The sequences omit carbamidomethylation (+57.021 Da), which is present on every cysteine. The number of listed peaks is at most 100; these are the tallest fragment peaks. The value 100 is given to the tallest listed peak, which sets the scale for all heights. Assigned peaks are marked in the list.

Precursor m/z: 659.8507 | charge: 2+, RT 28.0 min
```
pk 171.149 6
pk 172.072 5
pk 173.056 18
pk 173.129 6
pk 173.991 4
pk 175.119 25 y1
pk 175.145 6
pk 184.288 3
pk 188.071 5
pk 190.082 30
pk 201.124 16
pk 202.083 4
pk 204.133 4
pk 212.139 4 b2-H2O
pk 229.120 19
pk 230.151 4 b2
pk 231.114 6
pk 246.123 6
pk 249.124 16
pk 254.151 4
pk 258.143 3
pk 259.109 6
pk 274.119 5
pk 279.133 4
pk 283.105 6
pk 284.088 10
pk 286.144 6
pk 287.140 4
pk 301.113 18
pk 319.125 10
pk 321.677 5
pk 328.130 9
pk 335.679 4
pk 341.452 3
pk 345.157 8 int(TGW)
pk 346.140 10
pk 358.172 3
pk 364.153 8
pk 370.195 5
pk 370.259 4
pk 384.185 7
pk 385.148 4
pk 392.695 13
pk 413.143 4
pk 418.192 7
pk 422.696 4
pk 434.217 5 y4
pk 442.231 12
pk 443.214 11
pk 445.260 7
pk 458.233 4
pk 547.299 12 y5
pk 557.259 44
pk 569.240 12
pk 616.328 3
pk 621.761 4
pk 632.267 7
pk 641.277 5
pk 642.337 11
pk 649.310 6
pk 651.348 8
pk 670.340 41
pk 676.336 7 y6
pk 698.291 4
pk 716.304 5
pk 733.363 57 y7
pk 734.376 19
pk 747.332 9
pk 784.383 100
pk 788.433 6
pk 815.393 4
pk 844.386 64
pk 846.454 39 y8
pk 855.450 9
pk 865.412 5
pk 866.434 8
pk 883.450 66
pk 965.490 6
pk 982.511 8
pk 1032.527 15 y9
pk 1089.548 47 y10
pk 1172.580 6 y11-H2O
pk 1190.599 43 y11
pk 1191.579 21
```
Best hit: KTGWIGELGAMR - firm
Modifications: none
Monoisotopic mass: 1317.6863 Da
Mass error: +0.4 ppm
Share of listed intensity explained: 25%
Cleavages seen: 9 of 11
Neutral mass: 1317.687 Da

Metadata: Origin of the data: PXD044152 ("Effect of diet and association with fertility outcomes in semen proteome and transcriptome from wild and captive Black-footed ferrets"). Derived from Mustela nigripes. Sample details: material: semen (pooled by diet group); method: C18 nanoLC 60 min, Orbitrap Exploris 480, data-dependent acquisition. The enzyme used for digestion was trypsin.